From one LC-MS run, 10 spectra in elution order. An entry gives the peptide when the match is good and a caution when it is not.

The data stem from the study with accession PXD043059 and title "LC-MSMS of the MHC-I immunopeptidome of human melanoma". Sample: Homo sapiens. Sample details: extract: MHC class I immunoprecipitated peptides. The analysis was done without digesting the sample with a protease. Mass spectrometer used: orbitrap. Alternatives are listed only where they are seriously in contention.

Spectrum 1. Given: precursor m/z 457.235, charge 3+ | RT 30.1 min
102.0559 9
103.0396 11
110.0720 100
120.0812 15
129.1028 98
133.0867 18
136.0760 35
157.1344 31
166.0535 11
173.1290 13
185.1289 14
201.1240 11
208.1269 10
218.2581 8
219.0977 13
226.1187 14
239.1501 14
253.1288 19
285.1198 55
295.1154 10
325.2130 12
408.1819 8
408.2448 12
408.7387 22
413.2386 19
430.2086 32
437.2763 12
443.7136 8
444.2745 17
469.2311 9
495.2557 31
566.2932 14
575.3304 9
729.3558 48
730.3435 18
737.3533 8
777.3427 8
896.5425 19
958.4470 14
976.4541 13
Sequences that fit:
  KGFNKNDAPLHE (90%)
Marked peaks: 110.0720: Imm-H, 285.1198: y2, 430.2086: b4-17, 495.2557: y4, 120.0812: Imm-F, 566.2932: y5, 102.0559: Imm-E, 575.3304: b5, 777.3427: y7-18

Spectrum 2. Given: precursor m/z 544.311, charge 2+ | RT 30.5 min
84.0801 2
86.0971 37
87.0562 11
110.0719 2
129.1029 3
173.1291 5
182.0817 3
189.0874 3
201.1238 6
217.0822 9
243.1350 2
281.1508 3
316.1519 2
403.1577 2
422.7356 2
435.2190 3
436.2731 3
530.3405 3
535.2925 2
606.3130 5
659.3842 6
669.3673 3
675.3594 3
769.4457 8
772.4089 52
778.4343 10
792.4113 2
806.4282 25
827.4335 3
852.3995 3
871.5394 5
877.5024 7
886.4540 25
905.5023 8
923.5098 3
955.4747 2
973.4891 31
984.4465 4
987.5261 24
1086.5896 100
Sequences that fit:
  SEVLEQRKV (75%)
Marked peaks: 86.0971: Imm-L/I, 217.0822: b2, 659.3842: y5, 871.5394: y7, 189.0874: a2, 530.3405: y4, 436.2731: y7^2, 316.1519: b3, 84.0801: Imm-K-17
Apparently also in the isolation window: ISNPTRHVY [z=2] - 182.0817: y1, 201.1238: b2, 281.1508: y2, 669.3673: b6, 675.3594: y5, 772.4089: y6, 806.4282: b7, 886.4540: y7, 905.5023: b8, 973.4891: y8

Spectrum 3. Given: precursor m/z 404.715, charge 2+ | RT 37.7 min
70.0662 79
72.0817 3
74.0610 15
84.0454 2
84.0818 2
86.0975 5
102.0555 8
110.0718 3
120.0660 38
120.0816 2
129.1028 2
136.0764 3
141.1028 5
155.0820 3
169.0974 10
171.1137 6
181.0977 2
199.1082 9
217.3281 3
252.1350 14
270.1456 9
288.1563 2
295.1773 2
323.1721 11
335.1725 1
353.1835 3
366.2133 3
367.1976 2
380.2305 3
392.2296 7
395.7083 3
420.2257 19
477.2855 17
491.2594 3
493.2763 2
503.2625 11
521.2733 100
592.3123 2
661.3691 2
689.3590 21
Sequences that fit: unknown

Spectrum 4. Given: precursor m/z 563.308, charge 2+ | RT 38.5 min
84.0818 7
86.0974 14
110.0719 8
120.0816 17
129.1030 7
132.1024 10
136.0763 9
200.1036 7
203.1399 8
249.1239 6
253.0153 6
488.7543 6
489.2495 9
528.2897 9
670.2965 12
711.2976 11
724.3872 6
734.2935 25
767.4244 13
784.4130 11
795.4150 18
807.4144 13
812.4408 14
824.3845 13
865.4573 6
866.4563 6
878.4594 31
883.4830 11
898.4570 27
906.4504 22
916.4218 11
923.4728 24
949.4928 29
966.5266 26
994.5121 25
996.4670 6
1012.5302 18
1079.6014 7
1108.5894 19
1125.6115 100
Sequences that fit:
  FERKYAQAI (80%)
Marked peaks: 1125.6115: precursor, 994.5121: b8, 923.4728: b7, 906.4504: b7-17, 795.4150: b6, 120.0816: Imm-F, 86.0974: Imm-L/I, 767.4244: a6, 132.1024: y1, 136.0763: Imm-Y, 489.2495: b8-17^2, 203.1399: y2, 84.0818: Imm-K-17, 488.7543: b8-18^2, 249.1239: a2, 724.3872: b5

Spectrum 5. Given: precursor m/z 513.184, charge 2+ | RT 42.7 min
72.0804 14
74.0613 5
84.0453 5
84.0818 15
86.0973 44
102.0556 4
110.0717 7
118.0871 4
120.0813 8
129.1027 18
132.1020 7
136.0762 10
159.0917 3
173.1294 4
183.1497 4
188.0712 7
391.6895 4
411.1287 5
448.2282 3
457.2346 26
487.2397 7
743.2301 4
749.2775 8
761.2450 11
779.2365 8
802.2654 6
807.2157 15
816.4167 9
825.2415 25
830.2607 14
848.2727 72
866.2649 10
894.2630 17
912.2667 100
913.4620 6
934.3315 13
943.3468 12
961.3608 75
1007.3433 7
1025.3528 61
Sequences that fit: no reliable match

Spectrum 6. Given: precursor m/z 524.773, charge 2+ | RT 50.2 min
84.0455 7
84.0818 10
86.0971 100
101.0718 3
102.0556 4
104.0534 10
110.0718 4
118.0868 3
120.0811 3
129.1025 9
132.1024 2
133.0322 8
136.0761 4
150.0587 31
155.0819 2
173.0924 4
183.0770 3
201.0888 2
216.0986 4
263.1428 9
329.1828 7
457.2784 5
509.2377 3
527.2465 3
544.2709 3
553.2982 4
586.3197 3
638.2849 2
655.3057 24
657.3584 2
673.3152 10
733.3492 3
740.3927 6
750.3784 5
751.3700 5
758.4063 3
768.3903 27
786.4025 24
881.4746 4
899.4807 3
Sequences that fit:
  EAEKSQLIM (85%)
Marked peaks: 86.0971: Imm-L/I, 150.0587: y1, 768.3903: b7-18, 786.4025: b7, 655.3057: b6-18, 673.3152: b6, 104.0534: Imm-M, 84.0818: Imm-K-17, 263.1428: y2, 329.1828: internal AEK, 84.0455: Imm-E-18, 457.2784: internal KSQL, 216.0986: internal SQ, 102.0556: a1, 173.0924: a2, 881.4746: b8-18, 527.2465: b5-18, 758.4063: a7, 183.0770: b2-18, 101.0718: Imm-Q, 899.4807: b8, 201.0888: b2

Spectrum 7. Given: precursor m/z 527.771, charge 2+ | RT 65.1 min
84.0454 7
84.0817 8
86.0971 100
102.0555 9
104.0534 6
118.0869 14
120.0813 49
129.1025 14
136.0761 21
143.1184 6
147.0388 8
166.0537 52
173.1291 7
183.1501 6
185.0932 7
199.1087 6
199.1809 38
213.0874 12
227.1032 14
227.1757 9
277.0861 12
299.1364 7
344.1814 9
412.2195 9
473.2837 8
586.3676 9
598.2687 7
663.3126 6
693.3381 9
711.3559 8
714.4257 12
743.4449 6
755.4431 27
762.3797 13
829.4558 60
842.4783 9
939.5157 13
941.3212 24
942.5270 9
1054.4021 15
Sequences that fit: no confident match

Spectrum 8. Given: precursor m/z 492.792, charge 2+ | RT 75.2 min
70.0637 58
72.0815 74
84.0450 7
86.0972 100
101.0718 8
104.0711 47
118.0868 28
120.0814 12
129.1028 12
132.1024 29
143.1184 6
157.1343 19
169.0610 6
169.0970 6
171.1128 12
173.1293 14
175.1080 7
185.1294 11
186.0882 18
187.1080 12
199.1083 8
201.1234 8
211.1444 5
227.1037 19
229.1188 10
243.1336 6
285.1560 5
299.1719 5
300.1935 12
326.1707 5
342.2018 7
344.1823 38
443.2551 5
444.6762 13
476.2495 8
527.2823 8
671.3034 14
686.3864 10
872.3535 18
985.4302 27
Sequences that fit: unknown

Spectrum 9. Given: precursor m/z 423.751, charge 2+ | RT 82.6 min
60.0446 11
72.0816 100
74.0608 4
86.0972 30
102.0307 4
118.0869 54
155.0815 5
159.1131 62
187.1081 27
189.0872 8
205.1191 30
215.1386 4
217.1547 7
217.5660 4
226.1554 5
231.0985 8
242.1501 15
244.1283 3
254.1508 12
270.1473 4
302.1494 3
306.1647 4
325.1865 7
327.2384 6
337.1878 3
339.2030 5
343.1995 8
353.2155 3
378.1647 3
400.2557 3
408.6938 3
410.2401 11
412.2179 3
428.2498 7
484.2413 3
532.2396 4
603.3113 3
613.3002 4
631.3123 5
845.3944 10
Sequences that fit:
  SVLGAITSV (85%)
Marked peaks: 72.0816: Imm-V, 159.1131: a2, 118.0869: y1, 86.0972: Imm-L/I, 205.1191: y2, 187.1081: b2, 242.1501: internal LGA, 60.0446: a1, 410.2401: b5-18, 189.0872: internal TS, 343.1995: internal GAIT, 428.2498: b5, 339.2030: b4-18, 74.0608: Imm-T, 306.1647: y3, 215.1386: internal IT, 400.2557: a5

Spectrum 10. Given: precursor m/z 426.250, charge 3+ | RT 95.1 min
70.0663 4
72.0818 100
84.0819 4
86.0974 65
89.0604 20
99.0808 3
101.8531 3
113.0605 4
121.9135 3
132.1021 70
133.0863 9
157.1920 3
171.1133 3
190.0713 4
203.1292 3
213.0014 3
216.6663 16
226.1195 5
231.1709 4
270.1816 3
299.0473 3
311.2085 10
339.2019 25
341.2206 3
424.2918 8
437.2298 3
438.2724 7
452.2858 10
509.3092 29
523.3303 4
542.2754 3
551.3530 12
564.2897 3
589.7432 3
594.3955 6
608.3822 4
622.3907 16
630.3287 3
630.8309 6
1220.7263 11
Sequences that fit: no reliable match